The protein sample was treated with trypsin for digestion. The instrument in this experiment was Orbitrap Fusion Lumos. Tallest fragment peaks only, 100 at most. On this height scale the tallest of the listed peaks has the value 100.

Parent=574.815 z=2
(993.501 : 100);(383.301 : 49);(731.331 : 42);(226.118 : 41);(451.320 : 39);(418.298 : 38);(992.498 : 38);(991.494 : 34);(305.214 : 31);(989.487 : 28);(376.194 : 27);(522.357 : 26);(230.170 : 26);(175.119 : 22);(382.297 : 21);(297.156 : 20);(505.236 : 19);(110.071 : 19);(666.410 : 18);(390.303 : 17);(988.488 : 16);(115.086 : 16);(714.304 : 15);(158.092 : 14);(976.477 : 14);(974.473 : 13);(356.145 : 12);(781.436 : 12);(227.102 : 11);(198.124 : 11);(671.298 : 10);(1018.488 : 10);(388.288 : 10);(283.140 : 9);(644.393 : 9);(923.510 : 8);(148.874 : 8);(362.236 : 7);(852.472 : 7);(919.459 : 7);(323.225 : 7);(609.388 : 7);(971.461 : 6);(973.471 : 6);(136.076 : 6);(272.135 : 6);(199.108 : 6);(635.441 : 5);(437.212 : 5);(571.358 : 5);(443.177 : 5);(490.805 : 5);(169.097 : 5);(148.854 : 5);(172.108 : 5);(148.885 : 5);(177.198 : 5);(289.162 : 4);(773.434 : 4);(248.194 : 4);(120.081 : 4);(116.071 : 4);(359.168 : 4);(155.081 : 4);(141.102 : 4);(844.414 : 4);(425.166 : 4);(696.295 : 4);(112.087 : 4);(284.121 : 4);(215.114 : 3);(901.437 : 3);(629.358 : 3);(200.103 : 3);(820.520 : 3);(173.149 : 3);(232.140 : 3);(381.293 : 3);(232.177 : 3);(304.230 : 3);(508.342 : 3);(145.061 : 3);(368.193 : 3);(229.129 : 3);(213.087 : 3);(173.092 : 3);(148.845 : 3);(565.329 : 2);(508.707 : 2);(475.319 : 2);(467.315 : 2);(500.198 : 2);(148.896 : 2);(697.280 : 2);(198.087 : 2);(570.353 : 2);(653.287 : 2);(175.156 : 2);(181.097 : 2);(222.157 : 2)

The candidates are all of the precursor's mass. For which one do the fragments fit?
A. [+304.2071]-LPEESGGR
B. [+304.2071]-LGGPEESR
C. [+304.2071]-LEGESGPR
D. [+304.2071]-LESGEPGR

A
Compare the matched b and y ions: 9 for A, 4 for B, 3 for C and 4 for D.

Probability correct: 0.99
Annotated peaks: 112.087 is Imm-R-17, 158.092 is y1-17, 175.119 is y1, 215.114 is y2-17, 232.140 is y2, 272.135 is y3-17, 289.162 is y3, 305.214 is cleaved tag, 356.145 is int. PEE, 359.168 is y4-17, 376.194 is y4, 390.303 is a1, 418.298 is b1, 443.177 is int. PEES, 500.198 is int. PEESG, 505.236 is y5, 644.393 is b3, 714.304 is y7-17, 731.331 is y7, 773.434 is b4